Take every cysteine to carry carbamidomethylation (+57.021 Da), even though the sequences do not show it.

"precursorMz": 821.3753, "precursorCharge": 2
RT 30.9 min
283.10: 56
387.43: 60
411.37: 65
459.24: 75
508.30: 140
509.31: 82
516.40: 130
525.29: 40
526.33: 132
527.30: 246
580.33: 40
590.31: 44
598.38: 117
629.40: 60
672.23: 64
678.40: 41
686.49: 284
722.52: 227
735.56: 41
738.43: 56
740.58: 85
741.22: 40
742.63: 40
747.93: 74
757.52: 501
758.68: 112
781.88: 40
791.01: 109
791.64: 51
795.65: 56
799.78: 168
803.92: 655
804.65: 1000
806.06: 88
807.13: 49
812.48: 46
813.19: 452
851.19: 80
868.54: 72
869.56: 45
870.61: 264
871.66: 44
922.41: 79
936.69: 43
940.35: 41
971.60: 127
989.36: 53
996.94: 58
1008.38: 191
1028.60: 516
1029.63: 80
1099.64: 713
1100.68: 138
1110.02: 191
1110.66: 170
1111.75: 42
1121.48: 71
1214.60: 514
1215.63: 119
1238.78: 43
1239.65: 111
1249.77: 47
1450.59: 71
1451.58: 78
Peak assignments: 459.24 -> y4, 590.31 -> y5 +M, 1008.38 -> y8 +CEE, 1121.48 -> y9 +I, 742.63 -> y12(2+) +YAQ, 1450.59 -> b13-NH3, 812.48 -> precursor-H2O(2+), 813.19 -> precursor-NH3(2+), 1451.58 -> b13-NH3 13C
Candidate: ASYAQICEEMGINR
Assignment confidence: fairly confident
Chemical formula: C67H108N20O24S2
Calculated mass: 1640.7287 Da
Bond coverage: 5 of 13
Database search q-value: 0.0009
Taxon: Trypanosoma brucei
Observed mass: 1640.736 Da

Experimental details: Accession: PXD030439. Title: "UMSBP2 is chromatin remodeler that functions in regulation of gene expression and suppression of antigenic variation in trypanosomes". Derived from Trypanosoma brucei. The study examines whether the Trypanosoma brucei zinc-finger protein UMSBP2 acts as a chromatin remodeler. Proteins binding UMSBP2 were captured from cell lysate on an affinity column carrying UMSBP2, eluted with high salt, separated by SDS-PAGE, and gel bands were identified by LC-MS/MS. Enzyme: trypsin. Setup: LTQ Orbitrap, CID. Fragment tolerance: 0.5 m/z.